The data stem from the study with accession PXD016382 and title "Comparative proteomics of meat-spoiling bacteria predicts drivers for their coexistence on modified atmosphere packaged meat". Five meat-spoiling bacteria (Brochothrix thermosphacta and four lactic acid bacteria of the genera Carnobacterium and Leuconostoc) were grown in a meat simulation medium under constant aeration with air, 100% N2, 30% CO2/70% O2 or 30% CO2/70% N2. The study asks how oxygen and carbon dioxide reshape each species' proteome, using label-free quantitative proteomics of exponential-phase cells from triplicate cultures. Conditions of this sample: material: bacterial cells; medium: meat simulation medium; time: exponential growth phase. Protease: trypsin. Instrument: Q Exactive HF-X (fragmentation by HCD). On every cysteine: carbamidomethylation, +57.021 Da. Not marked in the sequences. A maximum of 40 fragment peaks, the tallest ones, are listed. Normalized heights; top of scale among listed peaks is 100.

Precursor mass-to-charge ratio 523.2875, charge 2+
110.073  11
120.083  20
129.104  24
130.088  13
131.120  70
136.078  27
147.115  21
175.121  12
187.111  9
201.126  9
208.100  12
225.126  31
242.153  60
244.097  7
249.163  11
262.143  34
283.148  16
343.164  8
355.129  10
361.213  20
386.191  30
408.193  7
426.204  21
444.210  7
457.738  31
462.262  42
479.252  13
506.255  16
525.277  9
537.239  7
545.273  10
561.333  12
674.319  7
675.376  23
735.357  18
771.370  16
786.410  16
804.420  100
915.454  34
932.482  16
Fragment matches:
m/z 147.115: y1 +K
m/z 262.143: y2 +D
m/z 361.213: y3 +V
m/z 462.262: y4 +T
m/z 561.333: y5 +V
m/z 675.376: y6 +N
m/z 804.420: y7 +E
m/z 932.482: y8 +Q
m/z 242.153: b2 +LQ
m/z 129.104: y1-H2O
m/z 130.088: y1-NH3
m/z 786.410: y7-H2O
m/z 915.454: y8-NH3
m/z 457.738: y8-H2O^2
m/z 225.126: b2-NH3
m/z 201.126: VT internal
m/z 244.097: EN internal
m/z 343.164: ENV internal
Likeliest peptide: LQENVTVDK, probability 99%
Mods: none | Chemical formula: C44H76N12O17 | Theoretical neutral mass: 1044.5451 Da | Explained intensity: 58% | Protein: Cobalt ABC transporter ATP-binding protein (CNY62_07715, A0A1D2LWQ2) | Order taken from the database: none